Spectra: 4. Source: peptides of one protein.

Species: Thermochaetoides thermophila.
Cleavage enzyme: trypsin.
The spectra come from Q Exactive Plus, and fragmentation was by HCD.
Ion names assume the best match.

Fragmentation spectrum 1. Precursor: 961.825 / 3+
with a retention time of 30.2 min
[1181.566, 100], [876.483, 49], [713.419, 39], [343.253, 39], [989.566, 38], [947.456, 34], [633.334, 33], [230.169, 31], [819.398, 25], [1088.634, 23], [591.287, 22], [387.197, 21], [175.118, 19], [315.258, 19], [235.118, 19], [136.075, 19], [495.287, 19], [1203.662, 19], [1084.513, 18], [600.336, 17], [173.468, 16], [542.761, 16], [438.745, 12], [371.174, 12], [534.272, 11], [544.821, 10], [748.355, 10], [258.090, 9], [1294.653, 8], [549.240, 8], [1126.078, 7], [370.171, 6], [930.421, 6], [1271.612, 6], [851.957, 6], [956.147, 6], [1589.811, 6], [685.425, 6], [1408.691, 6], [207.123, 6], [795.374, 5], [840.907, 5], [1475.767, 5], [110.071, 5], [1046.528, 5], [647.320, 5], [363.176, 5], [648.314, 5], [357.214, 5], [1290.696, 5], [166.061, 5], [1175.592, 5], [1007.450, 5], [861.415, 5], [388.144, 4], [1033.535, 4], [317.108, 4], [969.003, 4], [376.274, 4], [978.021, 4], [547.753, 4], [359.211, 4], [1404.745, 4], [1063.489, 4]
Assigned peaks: 175.118 = y1 +R, 387.197 = y3 +PD, 633.334 = y5 +VF, 748.355 = y6 +D, 819.398 = y7 +A, 947.456 = y8 +Q, 1084.513 = y9 +H, 542.761 = y9^2+, 1181.566 = y10 +P, 591.287 = y10^2+, 1294.653 = y11 +L, 1408.691 = y12 +N, 840.907 = y16^2+, 343.253 = b1 +[+229.1629]-L, 600.336 = b3 +PC[+57.0215], 713.419 = b4 +I, 876.483 = b5 +Y, 989.566 = b6 +L, 1088.634 = b7 +V, 1203.662 = b8 +D, 1290.696 = b9 +S, 1404.745 = b11 +GG, 1475.767 = b12 +A, 1589.811 = b13 +N, 969.003 = b16^2+ +LPH, 1126.078 = b19^2+ +QAD, 370.171 = y3-17, 930.421 = y8-17, 315.258 = a1, 685.425 = a4, 956.147 = precursor-17^3+, 207.123 = internal PH-28, 235.118 = internal PH, 258.090 = internal PC[+57.0215], 317.108 = internal DSGG, 363.176 = internal PHQ, 371.174 = internal PC[+57.0215]I, 549.240 = internal PHQAD, 647.320 = internal PC[+57.0215]IYL, 110.071 = imm(H), 136.075 = imm(Y), 230.169 = cleaved tag
Assignment: [+229.1629]-LPC[+57.0215]IYLVDSGGANLPHQADVFPDR, 99%

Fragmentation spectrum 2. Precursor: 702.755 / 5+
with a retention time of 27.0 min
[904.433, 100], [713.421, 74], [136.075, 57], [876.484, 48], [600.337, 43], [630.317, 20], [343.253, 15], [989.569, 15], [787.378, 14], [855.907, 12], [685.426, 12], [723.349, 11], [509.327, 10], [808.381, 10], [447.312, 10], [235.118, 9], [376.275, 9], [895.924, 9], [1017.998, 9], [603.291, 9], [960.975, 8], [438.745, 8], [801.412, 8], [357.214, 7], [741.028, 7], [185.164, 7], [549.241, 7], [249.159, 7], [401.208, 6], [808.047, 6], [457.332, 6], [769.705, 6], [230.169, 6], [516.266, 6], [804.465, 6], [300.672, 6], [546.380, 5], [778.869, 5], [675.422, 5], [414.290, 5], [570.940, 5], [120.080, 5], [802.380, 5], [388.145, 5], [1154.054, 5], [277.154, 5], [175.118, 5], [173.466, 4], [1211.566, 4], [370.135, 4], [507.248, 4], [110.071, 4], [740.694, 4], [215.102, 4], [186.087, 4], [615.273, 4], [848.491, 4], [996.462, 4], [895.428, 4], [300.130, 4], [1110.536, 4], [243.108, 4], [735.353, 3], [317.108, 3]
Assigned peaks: 175.118 = y1 +R, 516.266 = y4 +HFG, 801.412 = y6 +RE, 401.208 = y6^2+, 507.248 = y8^2+ +PD, 630.317 = y10^2+ +VF, 723.349 = y12^2+ +AD, 787.378 = y13^2+ +Q, 855.907 = y14^2+ +H, 570.940 = y14^3+, 904.433 = y15^2+ +P, 603.291 = y15^3+, 960.975 = y16^2+ +L, 1017.998 = y17^2+ +N, 1110.536 = y20^2+ +GGA, 740.694 = y20^3+, 1154.054 = y21^2+ +S, 769.705 = y21^3+, 1211.566 = y22^2+ +D, 808.047 = y22^3+, 343.253 = b1 +[+229.1629]-L, 600.337 = b3 +PC[+57.0215], 713.421 = b4 +I, 876.484 = b5 +Y, 989.569 = b6 +L, 996.462 = y8-17, 778.869 = y13-17^2+, 895.428 = y15-18^2+, 895.924 = y15-17^2+, 685.426 = a4, 848.491 = a5, 186.087 = internal AN, 215.102 = internal VD, 235.118 = internal PH, 243.108 = internal GAN, 249.159 = internal IY-28, 277.154 = internal IY, 300.130 = internal GGAN, 317.108 = internal DSGG, 549.241 = internal PHQAD, 110.071 = imm(H), 120.080 = imm(F), 136.075 = imm(Y), 230.169 = cleaved tag, 741.028 = y20^3+ iso1, 808.381 = y22^3+ iso1
Assignment: [+229.1629]-LPC[+57.0215]IYLVDSGGANLPHQADVFPDREHFGR, 99%

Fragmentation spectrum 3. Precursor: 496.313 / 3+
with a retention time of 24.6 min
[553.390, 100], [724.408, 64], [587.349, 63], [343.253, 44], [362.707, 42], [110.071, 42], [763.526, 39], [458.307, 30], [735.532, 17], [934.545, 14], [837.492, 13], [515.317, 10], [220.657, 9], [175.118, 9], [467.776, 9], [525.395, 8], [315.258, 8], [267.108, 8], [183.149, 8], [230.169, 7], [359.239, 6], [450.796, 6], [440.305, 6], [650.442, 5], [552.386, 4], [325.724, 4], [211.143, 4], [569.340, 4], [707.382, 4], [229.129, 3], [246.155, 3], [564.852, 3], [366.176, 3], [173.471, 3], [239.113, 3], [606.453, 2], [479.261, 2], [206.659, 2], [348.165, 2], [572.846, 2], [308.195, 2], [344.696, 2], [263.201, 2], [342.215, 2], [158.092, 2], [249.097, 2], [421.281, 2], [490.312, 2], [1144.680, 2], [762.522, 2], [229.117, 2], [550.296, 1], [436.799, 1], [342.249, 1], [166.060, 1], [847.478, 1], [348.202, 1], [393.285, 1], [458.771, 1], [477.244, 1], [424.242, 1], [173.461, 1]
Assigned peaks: 175.118 = y1 +R, 246.155 = y2 +A, 359.239 = y3 +I, 458.307 = y4 +V, 587.349 = y5 +E, 724.408 = y6 +H, 362.707 = y6^2+, 837.492 = y7 +I, 934.545 = y8 +P, 467.776 = y8^2+, 1144.680 = y10 +PL, 572.846 = y10^2+, 343.253 = b1 +[+229.1629]-I, 440.305 = b2 +P, 553.390 = b3 +L, 650.442 = b4 +P, 763.526 = b5 +I, 450.796 = b6^2+ +H, 515.317 = b7^2+ +E, 564.852 = b8^2+ +V, 158.092 = y1-17, 229.129 = y2-17, 342.215 = y3-17, 569.340 = y5-18, 707.382 = y6-17, 458.771 = y8-18^2+, 315.258 = a1, 525.395 = a3, 735.532 = a5, 490.312 = precursor-18^3+, 183.149 = internal PL-28, 211.143 = internal PL, 229.117 = internal EV, 239.113 = internal HE-28, 249.097 = internal HE-18, 267.108 = internal HE, 308.195 = internal PLP, 348.165 = internal HEV-18, 348.202 = internal PIH, 366.176 = internal HEV, 421.281 = internal PLPI, 477.244 = internal PIHE, 479.261 = internal IHEV, 110.071 = imm(H), 230.169 = cleaved tag
Assignment: [+229.1629]-IPLPIHEVIAR, 99%

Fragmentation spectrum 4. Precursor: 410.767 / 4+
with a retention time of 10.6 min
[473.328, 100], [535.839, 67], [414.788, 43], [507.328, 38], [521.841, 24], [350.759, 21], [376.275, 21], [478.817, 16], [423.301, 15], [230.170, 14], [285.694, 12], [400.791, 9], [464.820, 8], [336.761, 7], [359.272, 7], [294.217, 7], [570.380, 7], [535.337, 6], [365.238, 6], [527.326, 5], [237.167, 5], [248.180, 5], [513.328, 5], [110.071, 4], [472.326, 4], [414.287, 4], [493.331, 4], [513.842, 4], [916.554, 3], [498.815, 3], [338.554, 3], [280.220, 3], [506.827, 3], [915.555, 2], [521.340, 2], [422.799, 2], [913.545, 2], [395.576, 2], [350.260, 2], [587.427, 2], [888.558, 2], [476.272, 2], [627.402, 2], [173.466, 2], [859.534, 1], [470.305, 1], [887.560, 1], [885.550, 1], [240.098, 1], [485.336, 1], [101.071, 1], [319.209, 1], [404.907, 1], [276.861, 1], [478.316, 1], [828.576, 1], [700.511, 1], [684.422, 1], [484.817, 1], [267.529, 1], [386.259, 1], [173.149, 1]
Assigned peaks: 376.275 = y1 +K[+229.1629], 473.328 = y2 +P, 237.167 = y2^2+, 570.380 = y3 +P, 285.694 = y3^2+, 627.402 = y4 +G, 684.422 = y5 +G, 587.427 = b1 +[+229.1629]-K[+229.1629], 294.217 = b1^2+, 700.511 = b2 +I, 350.759 = b2^2+, 828.576 = b3 +Q, 414.788 = b3^2+, 478.817 = b4^2+ +Q, 507.328 = b5^2+ +G, 535.839 = b6^2+ +G, 470.305 = b4-17^2+, 498.815 = b5-17^2+, 101.071 = imm(Q), 230.170 = cleaved tag
Assignment: [+229.1629]-K[+229.1629]IQQGGPPK[+229.1629], 99%

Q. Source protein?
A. methylcrotonoyl-CoA carboxylase (CTHT_0013320, G0S1E6, Chaetomium thermophilum).

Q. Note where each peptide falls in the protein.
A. KIQQGGPPK (121-129), LPCIYLVDSGGANLPHQADVFPDR (224-247), LPCIYLVDSGGANLPHQADVFPDREHFGR (224-252), IPLPIHEVIAR (387-397).

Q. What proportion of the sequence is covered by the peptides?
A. 49 of 613 residues; coverage 8%.